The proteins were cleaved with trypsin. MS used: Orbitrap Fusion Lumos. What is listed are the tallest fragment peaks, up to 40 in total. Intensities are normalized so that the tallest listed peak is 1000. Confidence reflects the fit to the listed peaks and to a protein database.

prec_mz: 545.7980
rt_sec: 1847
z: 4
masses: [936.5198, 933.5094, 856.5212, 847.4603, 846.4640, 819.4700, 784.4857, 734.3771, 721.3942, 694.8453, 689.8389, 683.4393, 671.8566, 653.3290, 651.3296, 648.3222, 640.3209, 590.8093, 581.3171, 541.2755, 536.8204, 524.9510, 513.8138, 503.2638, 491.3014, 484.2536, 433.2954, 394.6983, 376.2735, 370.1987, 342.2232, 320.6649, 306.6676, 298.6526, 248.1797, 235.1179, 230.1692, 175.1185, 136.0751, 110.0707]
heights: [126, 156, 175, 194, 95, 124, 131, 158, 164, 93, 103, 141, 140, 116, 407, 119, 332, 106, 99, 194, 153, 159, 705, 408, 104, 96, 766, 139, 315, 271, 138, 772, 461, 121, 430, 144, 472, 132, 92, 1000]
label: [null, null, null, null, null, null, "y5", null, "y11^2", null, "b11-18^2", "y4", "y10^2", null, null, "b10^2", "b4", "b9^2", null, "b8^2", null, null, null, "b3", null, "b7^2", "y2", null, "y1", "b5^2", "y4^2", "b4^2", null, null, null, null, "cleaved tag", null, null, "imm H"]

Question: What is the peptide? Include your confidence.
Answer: [+229.1629]-DGTHVVENVDTTHIGK[+229.1629] (99%)